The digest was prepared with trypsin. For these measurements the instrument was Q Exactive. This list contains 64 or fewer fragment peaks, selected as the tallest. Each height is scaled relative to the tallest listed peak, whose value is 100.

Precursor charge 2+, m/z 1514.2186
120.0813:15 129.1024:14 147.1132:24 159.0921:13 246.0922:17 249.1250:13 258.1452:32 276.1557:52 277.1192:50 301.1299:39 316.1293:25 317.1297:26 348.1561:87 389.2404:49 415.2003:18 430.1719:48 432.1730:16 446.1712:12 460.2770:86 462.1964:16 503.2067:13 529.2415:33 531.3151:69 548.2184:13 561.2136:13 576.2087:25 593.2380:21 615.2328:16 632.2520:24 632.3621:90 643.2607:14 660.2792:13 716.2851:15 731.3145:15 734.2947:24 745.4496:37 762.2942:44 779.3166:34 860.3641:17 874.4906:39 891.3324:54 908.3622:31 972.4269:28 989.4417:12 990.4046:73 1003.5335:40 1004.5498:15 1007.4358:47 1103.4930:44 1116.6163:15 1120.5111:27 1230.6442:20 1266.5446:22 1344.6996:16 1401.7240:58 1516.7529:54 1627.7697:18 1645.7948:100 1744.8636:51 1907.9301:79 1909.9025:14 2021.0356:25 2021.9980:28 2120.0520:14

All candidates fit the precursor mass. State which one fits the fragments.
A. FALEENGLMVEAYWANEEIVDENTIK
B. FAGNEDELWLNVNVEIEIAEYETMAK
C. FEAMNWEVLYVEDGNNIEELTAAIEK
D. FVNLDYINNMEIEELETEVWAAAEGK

C, sequence FEAMNWEVLYVEDGNNIEELTAAIEK.

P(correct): 99%
Fragment assignments: imm F 120.0813; y1-18 129.1024; y1 147.1132; imm W 159.0921; internal-MN 246.0922; a2 249.1250; y2-18 258.1452; y2 276.1557; b2 277.1192; internal-NW 301.1299; internal-WE 316.1293; internal-AMN 317.1297; b3 348.1561; y3 389.2404; internal-WEV 415.2003; internal-NWE 430.1719; internal-MNW 432.1730; internal-EAMN 446.1712; y4 460.2770; internal-AMNW 503.2067; internal-NWEV 529.2415; y5 531.3151; internal-MNWE 561.2136; b5-17 576.2087; b5 593.2380; y6 632.3621; y7 745.4496; b6-17 762.2942; b6 779.3166; y8 874.4906; b7-17 891.3324; b7 908.3622; b8-17 990.4046; y9 1003.5335; b8 1007.4358; b9-17 1103.4930; y10 1116.6163; b9 1120.5111; b10-17 1266.5446; y12 1344.6996; y13 1401.7240; y14 1516.7529; y15 1645.7948; y16 1744.8636; y17 1907.9301